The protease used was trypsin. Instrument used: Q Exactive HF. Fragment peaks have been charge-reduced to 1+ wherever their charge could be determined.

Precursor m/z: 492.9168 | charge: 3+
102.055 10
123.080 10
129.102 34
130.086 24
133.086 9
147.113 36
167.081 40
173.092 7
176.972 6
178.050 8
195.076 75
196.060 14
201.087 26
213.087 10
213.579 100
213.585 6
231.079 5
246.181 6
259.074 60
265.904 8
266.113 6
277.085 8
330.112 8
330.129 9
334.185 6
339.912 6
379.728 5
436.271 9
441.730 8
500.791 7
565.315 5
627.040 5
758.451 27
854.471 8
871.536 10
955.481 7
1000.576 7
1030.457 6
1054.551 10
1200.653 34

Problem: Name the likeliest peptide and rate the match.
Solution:
#1 EM[Oxidation]AEEIADRVAVK	99%

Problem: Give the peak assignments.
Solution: 147.113 -> y1; 246.181 -> y2; 758.451 -> y7; 379.728 -> y7++; 871.536 -> y8; 436.271 -> y8++; 1000.576 -> y9; 500.791 -> y9++; 565.315 -> y10++; 1200.653 -> y11; 277.085 -> b2; 129.102 -> y1-H2O; 130.086 -> y1-NH3; 213.087 -> b2-CH4SO; 259.074 -> b2-H2O; 330.112 -> b3-H2O; 102.055 -> a1; 330.129 -> int AEE

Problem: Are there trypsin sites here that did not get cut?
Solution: 1: after R9.